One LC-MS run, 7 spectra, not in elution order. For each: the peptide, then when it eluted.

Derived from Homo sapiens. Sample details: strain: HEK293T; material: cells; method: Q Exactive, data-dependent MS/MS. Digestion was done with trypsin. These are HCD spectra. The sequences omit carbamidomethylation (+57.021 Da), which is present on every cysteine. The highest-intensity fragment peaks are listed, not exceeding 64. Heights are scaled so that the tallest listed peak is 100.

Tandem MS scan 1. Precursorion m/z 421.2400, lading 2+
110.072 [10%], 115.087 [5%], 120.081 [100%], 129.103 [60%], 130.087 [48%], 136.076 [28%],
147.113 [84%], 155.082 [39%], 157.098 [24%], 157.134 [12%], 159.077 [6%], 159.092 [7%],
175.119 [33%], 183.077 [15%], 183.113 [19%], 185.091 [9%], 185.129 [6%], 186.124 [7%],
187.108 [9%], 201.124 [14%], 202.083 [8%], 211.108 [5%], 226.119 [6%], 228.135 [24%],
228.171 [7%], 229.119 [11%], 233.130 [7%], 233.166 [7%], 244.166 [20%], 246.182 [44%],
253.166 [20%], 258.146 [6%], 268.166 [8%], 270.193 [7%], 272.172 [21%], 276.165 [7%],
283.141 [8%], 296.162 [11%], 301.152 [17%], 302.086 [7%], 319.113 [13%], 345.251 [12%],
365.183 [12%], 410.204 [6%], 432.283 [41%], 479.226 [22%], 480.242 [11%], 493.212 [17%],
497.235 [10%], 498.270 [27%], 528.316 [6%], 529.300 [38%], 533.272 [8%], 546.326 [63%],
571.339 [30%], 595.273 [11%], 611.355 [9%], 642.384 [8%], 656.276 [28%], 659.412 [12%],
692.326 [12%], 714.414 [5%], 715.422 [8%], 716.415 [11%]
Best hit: (pyro)-QALNSVVK, probability 0.90
Explained peaks:
110.072 [10%] <?>, 115.087 [5%] <?>, 120.081 [100%] <?>, 129.103 [60%] <y1-H2O>, 130.087 [48%] <y1-NH3>, 136.076 [28%] <?>,
147.113 [84%] <y1>, 155.082 [39%] <a2>, 157.098 [24%] <?>, 157.134 [12%] <?>, 159.077 [6%] <?>, 159.092 [7%] <?>,
175.119 [33%] <?>, 183.077 [15%] <b2>, 183.113 [19%] <?>, 185.091 [9%] <?>, 185.129 [6%] <?>, 186.124 [7%] <?>,
187.108 [9%] <?>, 201.124 [14%] <?>, 202.083 [8%] <?>, 211.108 [5%] <?>, 226.119 [6%] <?>, 228.135 [24%] <?>,
228.171 [7%] <y2-H2O>, 229.119 [11%] <?>, 233.130 [7%] <?>, 233.166 [7%] <?>, 244.166 [20%] <?>, 246.182 [44%] <y2>,
253.166 [20%] <?>, 258.146 [6%] <?>, 268.166 [8%] <a3>, 270.193 [7%] <?>, 272.172 [21%] <?>, 276.165 [7%] <?>,
283.141 [8%] <int. NSV-H2O>, 296.162 [11%] <b3>, 301.152 [17%] <int. NSV>, 302.086 [7%] <?>, 319.113 [13%] <?>, 345.251 [12%] <y3>,
365.183 [12%] <?>, 410.204 [6%] <b4>, 432.283 [41%] <y4>, 479.226 [22%] <b5-H2O>, 480.242 [11%] <?>, 493.212 [17%] <?>,
497.235 [10%] <b5>, 498.270 [27%] <?>, 528.316 [6%] <y5-H2O>, 529.300 [38%] <y5-NH3>, 533.272 [8%] <?>, 546.326 [63%] <y5>,
571.339 [30%] <?>, 595.273 [11%] <?>, 611.355 [9%] <?>, 642.384 [8%] <y6-NH3>, 656.276 [28%] <?>, 659.412 [12%] <y6>,
692.326 [12%] <?>, 714.414 [5%] <?>, 715.422 [8%] <?>, 716.415 [11%] <?>
RT (min): 89.1

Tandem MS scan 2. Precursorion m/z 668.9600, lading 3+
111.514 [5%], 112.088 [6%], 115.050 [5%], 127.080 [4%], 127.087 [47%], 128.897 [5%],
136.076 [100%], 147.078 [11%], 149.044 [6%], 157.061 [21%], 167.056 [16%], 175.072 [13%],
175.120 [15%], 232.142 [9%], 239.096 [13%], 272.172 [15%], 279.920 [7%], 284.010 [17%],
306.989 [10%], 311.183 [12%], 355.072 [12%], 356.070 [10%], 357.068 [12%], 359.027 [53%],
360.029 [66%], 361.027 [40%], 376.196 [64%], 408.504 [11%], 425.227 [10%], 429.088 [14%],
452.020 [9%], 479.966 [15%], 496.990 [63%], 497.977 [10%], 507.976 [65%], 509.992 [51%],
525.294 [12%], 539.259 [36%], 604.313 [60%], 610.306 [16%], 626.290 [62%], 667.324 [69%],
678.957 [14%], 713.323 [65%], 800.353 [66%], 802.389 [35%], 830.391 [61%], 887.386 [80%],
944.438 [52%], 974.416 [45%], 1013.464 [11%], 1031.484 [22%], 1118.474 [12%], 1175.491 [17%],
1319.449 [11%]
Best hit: (carb)-PQNQGGYGVSSSSSSYGSGR, probability 0.99
Explained peaks:
111.514 [5%] <?>, 112.088 [6%] <imm R-NH3>, 115.050 [5%] <?>, 127.080 [4%] <?>, 127.087 [47%] <?>, 128.897 [5%] <?>,
136.076 [100%] <imm Y>, 147.078 [11%] <?>, 149.044 [6%] <?>, 157.061 [21%] <?>, 167.056 [16%] <?>, 175.072 [13%] <?>,
175.120 [15%] <y1>, 232.142 [9%] <y2>, 239.096 [13%] <?>, 272.172 [15%] <?>, 279.920 [7%] <?>, 284.010 [17%] <?>,
306.989 [10%] <?>, 311.183 [12%] <?>, 355.072 [12%] <?>, 356.070 [10%] <?>, 357.068 [12%] <?>, 359.027 [53%] <?>,
360.029 [66%] <?>, 361.027 [40%] <?>, 376.196 [64%] <y4>, 408.504 [11%] <?>, 425.227 [10%] <?>, 429.088 [14%] <?>,
452.020 [9%] <?>, 479.966 [15%] <?>, 496.990 [63%] <?>, 497.977 [10%] <?>, 507.976 [65%] <?>, 509.992 [51%] <?>,
525.294 [12%] <?>, 539.259 [36%] <y5>, 604.313 [60%] <?>, 610.306 [16%] <?>, 626.290 [62%] <y6>, 667.324 [69%] <?>,
678.957 [14%] <?>, 713.323 [65%] <y7>, 800.353 [66%] <y8>, 802.389 [35%] <?>, 830.391 [61%] <?>, 887.386 [80%] <y9>,
944.438 [52%] <b9>, 974.416 [45%] <y10>, 1013.464 [11%] <?>, 1031.484 [22%] <?>, 1118.474 [12%] <b11>, 1175.491 [17%] <?>,
1319.449 [11%] <?>
RT (min): 32.6

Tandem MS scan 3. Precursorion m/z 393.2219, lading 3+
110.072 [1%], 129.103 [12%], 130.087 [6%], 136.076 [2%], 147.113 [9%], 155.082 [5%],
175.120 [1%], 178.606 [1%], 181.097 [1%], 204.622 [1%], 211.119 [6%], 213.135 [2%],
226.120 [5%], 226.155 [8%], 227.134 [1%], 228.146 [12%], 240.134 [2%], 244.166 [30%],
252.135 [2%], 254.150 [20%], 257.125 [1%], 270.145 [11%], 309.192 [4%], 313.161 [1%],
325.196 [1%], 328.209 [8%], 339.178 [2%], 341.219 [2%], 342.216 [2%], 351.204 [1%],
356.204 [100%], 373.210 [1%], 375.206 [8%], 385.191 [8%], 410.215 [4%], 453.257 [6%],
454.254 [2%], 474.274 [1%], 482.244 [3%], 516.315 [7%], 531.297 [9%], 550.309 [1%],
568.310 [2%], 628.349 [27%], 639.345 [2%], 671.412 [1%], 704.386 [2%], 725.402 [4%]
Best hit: ARQPPPGVMPK, probability 0.99
Explained peaks:
110.072 [1%] <?>, 129.103 [12%] <y1-H2O>, 130.087 [6%] <y1-NH3>, 136.076 [2%] <?>, 147.113 [9%] <y1>, 155.082 [5%] <int. PG>,
175.120 [1%] <?>, 178.606 [1%] <b3(2+)>, 181.097 [1%] <?>, 204.622 [1%] <?>, 211.119 [6%] <b2-NH3>, 213.135 [2%] <?>,
226.120 [5%] <int. QP>, 226.155 [8%] <y2-H2O>, 227.134 [1%] <b4(2+)>, 228.146 [12%] <b2>, 240.134 [2%] <?>, 244.166 [30%] <y2>,
252.135 [2%] <int. PPG>, 254.150 [20%] <int. PGV>, 257.125 [1%] <?>, 270.145 [11%] <?>, 309.192 [4%] <?>, 313.161 [1%] <?>,
325.196 [1%] <?>, 328.209 [8%] <a3>, 339.178 [2%] <b3-NH3>, 341.219 [2%] <?>, 342.216 [2%] <?>, 351.204 [1%] <int. PPGV>,
356.204 [100%] <b3>, 373.210 [1%] <?>, 375.206 [8%] <y3>, 385.191 [8%] <int. PGVM>, 410.215 [4%] <?>, 453.257 [6%] <b4>,
454.254 [2%] <?>, 474.274 [1%] <y4>, 482.244 [3%] <int. PPGVM>, 516.315 [7%] <?>, 531.297 [9%] <y5>, 550.309 [1%] <b5>,
568.310 [2%] <?>, 628.349 [27%] <y6>, 639.345 [2%] <?>, 671.412 [1%] <?>, 704.386 [2%] <b7>, 725.402 [4%] <y7>
RT (min): 42.0

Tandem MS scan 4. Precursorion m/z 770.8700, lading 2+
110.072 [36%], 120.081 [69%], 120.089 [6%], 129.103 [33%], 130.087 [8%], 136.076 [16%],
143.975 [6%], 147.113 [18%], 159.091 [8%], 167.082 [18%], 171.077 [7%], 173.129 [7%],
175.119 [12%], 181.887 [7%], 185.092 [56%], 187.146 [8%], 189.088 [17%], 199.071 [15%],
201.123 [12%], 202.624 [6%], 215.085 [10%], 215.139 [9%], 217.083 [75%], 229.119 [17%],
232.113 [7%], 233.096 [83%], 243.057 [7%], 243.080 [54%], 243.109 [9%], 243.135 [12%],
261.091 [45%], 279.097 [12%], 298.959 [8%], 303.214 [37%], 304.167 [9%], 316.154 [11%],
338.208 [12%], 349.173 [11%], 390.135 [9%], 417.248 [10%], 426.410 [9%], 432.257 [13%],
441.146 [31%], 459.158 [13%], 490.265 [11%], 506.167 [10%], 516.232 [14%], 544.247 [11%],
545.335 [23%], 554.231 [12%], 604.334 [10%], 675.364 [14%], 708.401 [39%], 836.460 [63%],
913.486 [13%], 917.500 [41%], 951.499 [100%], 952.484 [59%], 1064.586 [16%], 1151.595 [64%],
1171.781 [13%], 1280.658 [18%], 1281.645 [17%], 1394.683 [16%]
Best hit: EMESIDQYIERK, probability 0.99
Explained peaks:
110.072 [36%] <?>, 120.081 [69%] <?>, 120.089 [6%] <?>, 129.103 [33%] <y1-H2O>, 130.087 [8%] <y1-NH3>, 136.076 [16%] <imm Y>,
143.975 [6%] <?>, 147.113 [18%] <y1>, 159.091 [8%] <?>, 167.082 [18%] <?>, 171.077 [7%] <?>, 173.129 [7%] <int. SI-CO>,
175.119 [12%] <?>, 181.887 [7%] <?>, 185.092 [56%] <?>, 187.146 [8%] <?>, 189.088 [17%] <int. ES-CO>, 199.071 [15%] <int. ES-H2O>,
201.123 [12%] <int. SI>, 202.624 [6%] <?>, 215.085 [10%] <?>, 215.139 [9%] <int. IE-CO>, 217.083 [75%] <int. ES>, 229.119 [17%] <int. ID>,
232.113 [7%] <?>, 233.096 [83%] <a2>, 243.057 [7%] <?>, 243.080 [54%] <b2-H2O>, 243.109 [9%] <?>, 243.135 [12%] <int. IE>,
261.091 [45%] <b2>, 279.097 [12%] <?>, 298.959 [8%] <?>, 303.214 [37%] <y2>, 304.167 [9%] <?>, 316.154 [11%] <int. SID>,
338.208 [12%] <?>, 349.173 [11%] <?>, 390.135 [9%] <b3>, 417.248 [10%] <?>, 426.410 [9%] <?>, 432.257 [13%] <y3>,
441.146 [31%] <?>, 459.158 [13%] <b4-H2O>, 490.265 [11%] <?>, 506.167 [10%] <?>, 516.232 [14%] <?>, 544.247 [11%] <?>,
545.335 [23%] <y4>, 554.231 [12%] <?>, 604.334 [10%] <?>, 675.364 [14%] <?>, 708.401 [39%] <y5>, 836.460 [63%] <y6>,
913.486 [13%] <?>, 917.500 [41%] <?>, 951.499 [100%] <y7>, 952.484 [59%] <?>, 1064.586 [16%] <y8>, 1151.595 [64%] <y9>,
1171.781 [13%] <?>, 1280.658 [18%] <y10>, 1281.645 [17%] <?>, 1394.683 [16%] <y11-NH3>
RT (min): 128.9

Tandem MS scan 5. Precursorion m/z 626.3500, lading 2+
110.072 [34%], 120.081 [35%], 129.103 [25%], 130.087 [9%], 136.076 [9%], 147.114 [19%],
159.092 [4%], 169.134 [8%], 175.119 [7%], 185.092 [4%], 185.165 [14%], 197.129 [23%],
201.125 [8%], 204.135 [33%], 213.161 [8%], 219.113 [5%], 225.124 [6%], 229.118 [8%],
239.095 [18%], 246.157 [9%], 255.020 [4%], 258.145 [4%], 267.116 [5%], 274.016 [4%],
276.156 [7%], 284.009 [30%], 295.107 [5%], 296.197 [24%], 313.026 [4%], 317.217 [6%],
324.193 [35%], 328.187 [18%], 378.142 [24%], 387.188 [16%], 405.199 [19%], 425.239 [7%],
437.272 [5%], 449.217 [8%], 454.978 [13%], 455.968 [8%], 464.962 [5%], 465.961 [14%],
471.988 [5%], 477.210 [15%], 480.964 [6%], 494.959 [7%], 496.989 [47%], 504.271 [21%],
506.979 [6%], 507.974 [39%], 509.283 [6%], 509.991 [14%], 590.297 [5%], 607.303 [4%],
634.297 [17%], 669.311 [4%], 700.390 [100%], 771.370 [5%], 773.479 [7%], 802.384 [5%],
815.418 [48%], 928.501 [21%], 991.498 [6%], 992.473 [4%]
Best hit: (pyro)-QLVLDPVVEEK, probability 0.99
Explained peaks:
110.072 [34%] <?>, 120.081 [35%] <?>, 129.103 [25%] <y1-H2O>, 130.087 [9%] <y1-NH3>, 136.076 [9%] <?>, 147.114 [19%] <y1>,
159.092 [4%] <?>, 169.134 [8%] <?>, 175.119 [7%] <?>, 185.092 [4%] <?>, 185.165 [14%] <?>, 197.129 [23%] <a2>,
201.125 [8%] <?>, 204.135 [33%] <?>, 213.161 [8%] <?>, 219.113 [5%] <?>, 225.124 [6%] <b2>, 229.118 [8%] <?>,
239.095 [18%] <?>, 246.157 [9%] <?>, 255.020 [4%] <?>, 258.145 [4%] <y2-H2O>, 267.116 [5%] <?>, 274.016 [4%] <?>,
276.156 [7%] <y2>, 284.009 [30%] <?>, 295.107 [5%] <?>, 296.197 [24%] <a3>, 313.026 [4%] <?>, 317.217 [6%] <?>,
324.193 [35%] <b3>, 328.187 [18%] <int. VLD>, 378.142 [24%] <?>, 387.188 [16%] <y3-H2O>, 405.199 [19%] <y3>, 425.239 [7%] <int. VLDP>,
437.272 [5%] <b4>, 449.217 [8%] <?>, 454.978 [13%] <?>, 455.968 [8%] <?>, 464.962 [5%] <?>, 465.961 [14%] <?>,
471.988 [5%] <?>, 477.210 [15%] <?>, 480.964 [6%] <?>, 494.959 [7%] <?>, 496.989 [47%] <?>, 504.271 [21%] <y4>,
506.979 [6%] <?>, 507.974 [39%] <?>, 509.283 [6%] <?>, 509.991 [14%] <?>, 590.297 [5%] <?>, 607.303 [4%] <?>,
634.297 [17%] <?>, 669.311 [4%] <?>, 700.390 [100%] <y6>, 771.370 [5%] <?>, 773.479 [7%] <?>, 802.384 [5%] <?>,
815.418 [48%] <y7>, 928.501 [21%] <y8>, 991.498 [6%] <?>, 992.473 [4%] <?>
RT (min): 181.1

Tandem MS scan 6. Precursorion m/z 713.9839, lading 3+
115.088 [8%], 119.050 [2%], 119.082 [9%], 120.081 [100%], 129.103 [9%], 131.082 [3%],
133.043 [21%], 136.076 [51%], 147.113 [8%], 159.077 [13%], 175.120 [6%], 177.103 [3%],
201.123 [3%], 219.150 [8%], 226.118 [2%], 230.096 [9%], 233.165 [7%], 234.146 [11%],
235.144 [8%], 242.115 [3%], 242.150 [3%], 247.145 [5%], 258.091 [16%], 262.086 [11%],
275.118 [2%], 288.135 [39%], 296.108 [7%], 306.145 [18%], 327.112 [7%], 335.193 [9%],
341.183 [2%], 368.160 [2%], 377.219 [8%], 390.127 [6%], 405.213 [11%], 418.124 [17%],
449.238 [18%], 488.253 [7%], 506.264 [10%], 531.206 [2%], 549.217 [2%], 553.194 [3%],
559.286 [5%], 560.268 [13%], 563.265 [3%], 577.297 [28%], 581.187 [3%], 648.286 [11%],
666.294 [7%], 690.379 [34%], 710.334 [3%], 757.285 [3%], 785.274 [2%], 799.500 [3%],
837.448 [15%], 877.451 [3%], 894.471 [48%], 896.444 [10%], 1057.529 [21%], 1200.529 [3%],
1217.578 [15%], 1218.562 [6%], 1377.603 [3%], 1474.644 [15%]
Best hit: ASFVTCPCCYGFIQNTSK, probability 0.99
Explained peaks:
115.088 [8%] <?>, 119.050 [2%] <?>, 119.082 [9%] <?>, 120.081 [100%] <imm F>, 129.103 [9%] <y1-H2O>, 131.082 [3%] <a2>,
133.043 [21%] <imm C(cam)>, 136.076 [51%] <imm Y>, 147.113 [8%] <y1>, 159.077 [13%] <b2>, 175.120 [6%] <?>, 177.103 [3%] <?>,
201.123 [3%] <int. VT>, 219.150 [8%] <int. FV-CO>, 226.118 [2%] <?>, 230.096 [9%] <int. CP-CO>, 233.165 [7%] <?>, 234.146 [11%] <y2>,
235.144 [8%] <?>, 242.115 [3%] <?>, 242.150 [3%] <int. IQ>, 247.145 [5%] <int. FV>, 258.091 [16%] <int. CP>, 262.086 [11%] <int. TC>,
275.118 [2%] <?>, 288.135 [39%] <b3-H2O>, 296.108 [7%] <?>, 306.145 [18%] <b3>, 327.112 [7%] <?>, 335.193 [9%] <y3>,
341.183 [2%] <?>, 368.160 [2%] <int. YGF>, 377.219 [8%] <a4>, 390.127 [6%] <?>, 405.213 [11%] <b4>, 418.124 [17%] <int. CPC>,
449.238 [18%] <y4>, 488.253 [7%] <b5-H2O>, 506.264 [10%] <b5>, 531.206 [2%] <?>, 549.217 [2%] <?>, 553.194 [3%] <?>,
559.286 [5%] <y5-H2O>, 560.268 [13%] <y5-NH3>, 563.265 [3%] <?>, 577.297 [28%] <y5>, 581.187 [3%] <int. PCCY>, 648.286 [11%] <b6-H2O>,
666.294 [7%] <b6>, 690.379 [34%] <y6>, 710.334 [3%] <?>, 757.285 [3%] <?>, 785.274 [2%] <int. PCCYGF>, 799.500 [3%] <?>,
837.448 [15%] <y7>, 877.451 [3%] <y8-NH3>, 894.471 [48%] <y8>, 896.444 [10%] <?>, 1057.529 [21%] <y9>, 1200.529 [3%] <y10-NH3>,
1217.578 [15%] <y10>, 1218.562 [6%] <?>, 1377.603 [3%] <y11>, 1474.644 [15%] <y12>
RT (min): 162.6

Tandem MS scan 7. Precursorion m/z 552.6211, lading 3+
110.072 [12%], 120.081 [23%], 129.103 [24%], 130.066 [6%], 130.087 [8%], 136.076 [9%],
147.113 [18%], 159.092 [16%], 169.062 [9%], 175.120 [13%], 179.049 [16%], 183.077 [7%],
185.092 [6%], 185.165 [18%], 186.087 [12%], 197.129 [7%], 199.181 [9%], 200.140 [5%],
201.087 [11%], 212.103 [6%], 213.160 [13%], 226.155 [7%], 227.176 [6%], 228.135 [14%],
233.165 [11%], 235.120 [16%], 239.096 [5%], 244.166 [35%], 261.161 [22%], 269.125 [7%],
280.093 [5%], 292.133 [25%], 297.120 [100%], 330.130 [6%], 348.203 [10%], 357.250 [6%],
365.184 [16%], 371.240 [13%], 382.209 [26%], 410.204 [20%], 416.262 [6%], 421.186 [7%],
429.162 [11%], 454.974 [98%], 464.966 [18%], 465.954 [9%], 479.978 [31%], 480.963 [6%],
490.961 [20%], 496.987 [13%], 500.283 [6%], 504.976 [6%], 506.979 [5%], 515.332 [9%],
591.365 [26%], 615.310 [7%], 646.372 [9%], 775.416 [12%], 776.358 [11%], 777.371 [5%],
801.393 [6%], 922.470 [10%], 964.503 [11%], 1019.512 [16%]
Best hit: (pyro)-QGQIINPSEDPHLPK, probability 0.99
Explained peaks:
110.072 [12%] <imm H>, 120.081 [23%] <?>, 129.103 [24%] <y1-H2O>, 130.066 [6%] <?>, 130.087 [8%] <y1-NH3>, 136.076 [9%] <?>,
147.113 [18%] <y1>, 159.092 [16%] <?>, 169.062 [9%] <b2>, 175.120 [13%] <?>, 179.049 [16%] <?>, 183.077 [7%] <?>,
185.092 [6%] <?>, 185.165 [18%] <?>, 186.087 [12%] <?>, 197.129 [7%] <?>, 199.181 [9%] <?>, 200.140 [5%] <?>,
201.087 [11%] <?>, 212.103 [6%] <?>, 213.160 [13%] <?>, 226.155 [7%] <y2-H2O>, 227.176 [6%] <?>, 228.135 [14%] <?>,
233.165 [11%] <?>, 235.120 [16%] <?>, 239.096 [5%] <?>, 244.166 [35%] <y2>, 261.161 [22%] <?>, 269.125 [7%] <a3>,
280.093 [5%] <b3-NH3>, 292.133 [25%] <?>, 297.120 [100%] <b3>, 330.130 [6%] <?>, 348.203 [10%] <int. PHL>, 357.250 [6%] <y3>,
365.184 [16%] <?>, 371.240 [13%] <?>, 382.209 [26%] <a4>, 410.204 [20%] <b4>, 416.262 [6%] <?>, 421.186 [7%] <?>,
429.162 [11%] <int. PSED>, 454.974 [98%] <?>, 464.966 [18%] <?>, 465.954 [9%] <?>, 479.978 [31%] <?>, 480.963 [6%] <?>,
490.961 [20%] <?>, 496.987 [13%] <?>, 500.283 [6%] <?>, 504.976 [6%] <?>, 506.979 [5%] <?>, 515.332 [9%] <?>,
591.365 [26%] <y5>, 615.310 [7%] <y11-NH3(2+)>, 646.372 [9%] <?>, 775.416 [12%] <?>, 776.358 [11%] <?>, 777.371 [5%] <?>,
801.393 [6%] <?>, 922.470 [10%] <y8>, 964.503 [11%] <?>, 1019.512 [16%] <y9>
RT (min): 125.6